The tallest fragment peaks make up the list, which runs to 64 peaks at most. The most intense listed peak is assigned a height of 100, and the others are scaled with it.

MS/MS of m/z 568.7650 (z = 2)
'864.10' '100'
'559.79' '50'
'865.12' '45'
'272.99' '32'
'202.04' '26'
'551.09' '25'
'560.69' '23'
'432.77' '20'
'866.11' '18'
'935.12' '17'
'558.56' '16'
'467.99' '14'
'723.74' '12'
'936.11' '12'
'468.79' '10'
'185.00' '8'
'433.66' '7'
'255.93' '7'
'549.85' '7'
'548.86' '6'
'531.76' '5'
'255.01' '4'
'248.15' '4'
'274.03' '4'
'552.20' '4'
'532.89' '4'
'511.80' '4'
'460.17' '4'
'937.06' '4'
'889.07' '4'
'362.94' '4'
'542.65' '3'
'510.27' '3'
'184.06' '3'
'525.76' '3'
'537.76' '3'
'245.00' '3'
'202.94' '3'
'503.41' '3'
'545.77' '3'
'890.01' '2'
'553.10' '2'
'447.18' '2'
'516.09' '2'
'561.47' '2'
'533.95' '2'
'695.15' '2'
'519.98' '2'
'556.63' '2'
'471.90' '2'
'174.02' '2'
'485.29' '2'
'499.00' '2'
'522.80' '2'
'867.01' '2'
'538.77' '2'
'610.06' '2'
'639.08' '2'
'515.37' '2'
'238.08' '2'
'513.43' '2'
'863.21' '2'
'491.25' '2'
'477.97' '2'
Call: NSAPEFQDTK (prob. 0.99)
Error: +0.8 ppm
Intensity explained: 63%
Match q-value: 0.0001
Precursor neutral mass: 1135.515 Da
Order not shown by the fragments: P4-Q7, T9-K10
Fragment ions: 184.06 (b2-H2O), 185.00 (b2-NH3), 202.04 (b2), 245.00 (a3), 248.15 (y2), 255.01 (b3-H2O), 255.93 (b3-NH3), 272.99 (b3), 362.94 (y3), 432.77 (y7²⁺), 467.99 (y8²⁺), 511.80 (y9²⁺), 559.79 (prec-H2O²⁺), 864.10 (y7), 865.12 (y7+i), 889.07 (b8), 890.01 (b8+i), 935.12 (y8), 936.11 (y8+i)

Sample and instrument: Enzymatic digestion was performed using trypsin. Fragmented using CID. Fragment tolerance: 0.5 m/z.